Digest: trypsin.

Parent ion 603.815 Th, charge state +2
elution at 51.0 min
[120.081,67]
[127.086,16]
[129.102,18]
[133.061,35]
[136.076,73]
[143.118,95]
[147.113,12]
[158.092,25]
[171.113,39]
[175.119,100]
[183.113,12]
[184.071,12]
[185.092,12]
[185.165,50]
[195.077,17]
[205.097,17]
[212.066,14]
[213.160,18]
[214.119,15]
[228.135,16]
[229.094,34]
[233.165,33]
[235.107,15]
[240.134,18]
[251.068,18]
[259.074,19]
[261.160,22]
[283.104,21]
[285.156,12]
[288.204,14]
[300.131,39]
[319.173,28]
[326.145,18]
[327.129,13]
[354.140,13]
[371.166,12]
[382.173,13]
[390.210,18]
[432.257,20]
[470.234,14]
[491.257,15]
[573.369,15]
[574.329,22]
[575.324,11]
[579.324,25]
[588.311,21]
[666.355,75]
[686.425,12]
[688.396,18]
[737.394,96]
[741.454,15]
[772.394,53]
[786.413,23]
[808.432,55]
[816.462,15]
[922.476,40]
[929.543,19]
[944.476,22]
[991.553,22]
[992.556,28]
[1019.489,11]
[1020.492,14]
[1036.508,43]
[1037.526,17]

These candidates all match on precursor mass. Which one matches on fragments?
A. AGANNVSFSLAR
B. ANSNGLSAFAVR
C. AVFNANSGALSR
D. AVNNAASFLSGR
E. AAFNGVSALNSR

Answer: D (AVNNAASFLSGR).

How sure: secure
Ions assigned: [(175.12, "y1"), (319.17, "y3"), (432.26, "y4"), (579.32, "y5"), (666.36, "y6"), (737.39, "y7"), (808.43, "y8"), (922.48, "y9"), (1036.51, "y10"), (171.11, "b2"), (285.16, "b3"), (470.23, "b5"), (158.09, "y1-NH3"), (1019.49, "y10-NH3"), (382.17, "b4-NH3"), (143.12, "a2"), (214.12, "internal VN"), (229.09, "internal NN"), (233.17, "internal FL-CO"), (235.11, "internal SF"), (261.16, "internal FL"), (300.13, "internal NNA"), (371.17, "internal NNAA"), (120.08, "F immonium"), (1020.49, "y10-NH3 M+1")]